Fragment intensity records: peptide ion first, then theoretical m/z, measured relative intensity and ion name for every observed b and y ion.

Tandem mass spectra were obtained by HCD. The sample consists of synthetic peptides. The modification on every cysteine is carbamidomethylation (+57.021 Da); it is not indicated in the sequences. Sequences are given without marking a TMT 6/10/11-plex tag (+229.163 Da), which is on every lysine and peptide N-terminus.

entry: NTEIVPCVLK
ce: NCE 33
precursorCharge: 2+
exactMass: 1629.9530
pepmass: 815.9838
ms2:
  344.213: 200  # b1
  376.276: 380  # y1
  423.259: 20  # y5++
  445.261: 110  # b2
  489.360: 200  # y2
  574.303: 480  # b3
  588.428: 70  # y3
  687.387: 580  # b4
  748.459: 40  # y4
  786.456: 820  # b5
  845.512: 1000  # y5
  944.580: 170  # y6
  1043.539: 20  # b7
  1057.664: 70  # y7
  1142.608: 40  # b8
  1186.707: 30  # y8
  1255.692: 30  # b9
  1287.754: 30  # y9

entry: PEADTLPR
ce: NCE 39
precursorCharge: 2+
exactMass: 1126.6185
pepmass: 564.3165
ms2:
  175.119: 260  # y1
  272.172: 380  # y2
  385.256: 60  # y3
  456.266: 150  # b2
  486.303: 1000  # y4
  527.303: 80  # b3
  601.330: 30  # y5
  642.330: 740  # b4
  672.367: 120  # y6
  743.377: 330  # b5
  801.410: 40  # y7
  856.461: 170  # b6

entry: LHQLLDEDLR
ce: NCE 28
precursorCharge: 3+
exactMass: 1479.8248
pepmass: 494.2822
ms2:
  175.119: 60  # y1
  240.660: 60  # b2++
  288.203: 710  # y2
  304.690: 1000  # b3++
  343.254: 110  # b1
  361.232: 460  # b4++
  380.695: 20  # y6++
  403.230: 40  # y3
  417.774: 80  # b5++
  475.287: 90  # b6++
  480.313: 490  # b2
  532.273: 120  # y4
  539.808: 20  # b7++
  597.322: 140  # b8++
  608.372: 180  # b3
  647.299: 380  # y5
  721.456: 50  # b4
  760.384: 370  # y6
  873.468: 150  # y7

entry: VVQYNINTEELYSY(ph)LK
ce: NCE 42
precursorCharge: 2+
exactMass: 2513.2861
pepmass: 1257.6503
ms2:
  329.239: 1000  # b1
  376.276: 790  # y1
  428.307: 640  # b2
  489.360: 350  # y2
  556.366: 610  # b3
  719.429: 200  # b4
  732.389: 60  # y3
  819.422: 110  # y4
  833.472: 370  # b5
  946.556: 100  # b6
  982.485: 70  # y5
  1060.599: 60  # b7
  1095.569: 30  # y6
  1161.646: 20  # b8
  1290.689: 30  # b9
  1419.732: 40  # b10
  1454.702: 10  # y9
  1532.816: 10  # b11

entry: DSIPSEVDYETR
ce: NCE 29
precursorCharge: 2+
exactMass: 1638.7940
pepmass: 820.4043
ms2:
  175.119: 150  # y1
  276.167: 590  # y2
  345.197: 260  # b1
  432.229: 290  # b2
  545.313: 980  # b3
  568.273: 940  # y4
  642.366: 20  # b4
  683.299: 50  # y5
  729.398: 30  # b5
  782.368: 130  # y6
  858.441: 170  # b6
  957.509: 100  # b7
  998.443: 20  # y8
  1072.536: 730  # b8
  1095.495: 1000  # y9
  1235.599: 50  # b9
  1295.611: 230  # y11
  1364.642: 250  # b10
  1465.690: 50  # b11

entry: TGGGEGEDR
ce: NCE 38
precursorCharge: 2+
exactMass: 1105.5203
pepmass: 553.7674
ms2:
  175.119: 1000  # y1
  290.146: 670  # y2
  331.218: 170  # b1
  388.239: 60  # b2
  445.261: 70  # b3
  476.210: 230  # y4
  502.282: 140  # b4
  631.325: 300  # b5
  688.346: 160  # b6
  776.317: 220  # y8
  817.389: 400  # b7
  932.416: 470  # b8

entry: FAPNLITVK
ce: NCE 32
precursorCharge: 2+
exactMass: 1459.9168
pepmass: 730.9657
ms2:
  376.276: 490  # y1
  377.239: 570  # b1
  448.276: 1000  # b2
  475.344: 210  # y2
  507.331: 30  # y7++
  542.850: 40  # y8++
  545.328: 20  # b3
  576.392: 520  # y3
  659.371: 120  # b4
  689.476: 240  # y4
  772.456: 270  # b5
  802.560: 100  # y5
  885.540: 240  # b6
  916.603: 60  # y6
  986.587: 170  # b7
  1013.656: 950  # y7
  1084.693: 300  # y8
  1085.656: 220  # b8

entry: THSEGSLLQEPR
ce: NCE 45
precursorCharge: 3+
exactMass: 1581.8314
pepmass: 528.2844
ms2:
  175.119: 370  # y1
  234.642: 360  # b2++
  272.172: 1000  # y2
  278.158: 290  # b3++
  331.218: 390  # b1
  342.679: 120  # b4++
  371.190: 210  # b5++
  401.214: 70  # y3
  414.706: 80  # b6++
  468.277: 450  # b2
  529.273: 240  # y4
  555.309: 110  # b3
  642.357: 250  # y5
  684.351: 80  # b4
  741.373: 90  # b5
  755.441: 70  # y6
  828.405: 70  # b6
  842.473: 40  # y7
  899.495: 100  # y8
  1028.537: 20  # y9

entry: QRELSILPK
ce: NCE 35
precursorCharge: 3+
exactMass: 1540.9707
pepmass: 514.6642
ms2:
  237.168: 250  # y2++
  257.669: 40  # b2++
  293.710: 20  # y3++
  322.190: 70  # b3++
  358.229: 10  # b1
  376.276: 160  # y1
  378.732: 30  # b4++
  422.248: 190  # b5++
  473.328: 1000  # y2
  478.790: 270  # b6++
  514.330: 460  # b2
  535.332: 430  # b7++
  583.858: 10  # b8++
  586.413: 90  # y3
  699.497: 20  # y4
  786.529: 20  # y5
  843.489: 40  # b5
  956.573: 70  # b6
  1069.657: 60  # b7

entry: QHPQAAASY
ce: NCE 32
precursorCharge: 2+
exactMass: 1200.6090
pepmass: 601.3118
ms2:
  182.081: 60  # y1
  269.113: 110  # y2
  340.150: 20  # y3
  358.229: 100  # b1
  360.703: 470  # b4++
  396.222: 810  # b5++
  431.740: 1000  # b6++
  467.259: 450  # b7++
  482.225: 10  # y5
  495.288: 640  # b2
  510.775: 160  # b8++
  707.336: 90  # y7
  720.399: 110  # b4
  791.436: 80  # b5
  862.473: 100  # b6
  933.510: 80  # b7
  1020.542: 10  # b8

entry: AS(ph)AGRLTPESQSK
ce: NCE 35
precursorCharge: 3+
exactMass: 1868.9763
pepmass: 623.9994
ms2:
  301.207: 370  # b1
  376.276: 780  # y1
  376.686: 510  # b5++
  433.228: 190  # b6++
  452.750: 660  # y6++
  463.308: 710  # y2
  468.206: 140  # b2
  483.752: 170  # b7++
  503.274: 90  # y7++
  539.243: 50  # b3
  596.800: 210  # b9++
  637.867: 110  # y9++
  666.378: 210  # y10++
  678.398: 760  # y4
  701.896: 780  # y11++
  807.441: 690  # y5
  904.494: 1000  # y6
  1005.541: 160  # y7
  1118.625: 90  # y8

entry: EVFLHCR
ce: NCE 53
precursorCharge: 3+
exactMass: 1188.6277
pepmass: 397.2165
ms2:
  175.119: 200  # y1
  236.608: 20  # y3++
  335.150: 150  # y2
  359.213: 1000  # b1
  458.281: 130  # b2
  472.209: 40  # y3

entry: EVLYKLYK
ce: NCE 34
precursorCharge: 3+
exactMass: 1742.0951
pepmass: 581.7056
ms2:
  359.213: 1000  # b1
  376.276: 670  # y1
  458.281: 690  # b2
  505.344: 260  # y4++
  539.339: 790  # y2
  546.347: 610  # b5++
  571.365: 610  # b3
  586.876: 440  # y5++
  602.889: 480  # b6++
  643.418: 730  # y6++
  652.423: 710  # y3
  684.421: 320  # b7++
  692.952: 830  # y7++
  734.429: 370  # b4
  1009.681: 140  # y4
  1091.687: 40  # b5
  1172.744: 100  # y5
  1204.771: 20  # b6
  1285.828: 30  # y6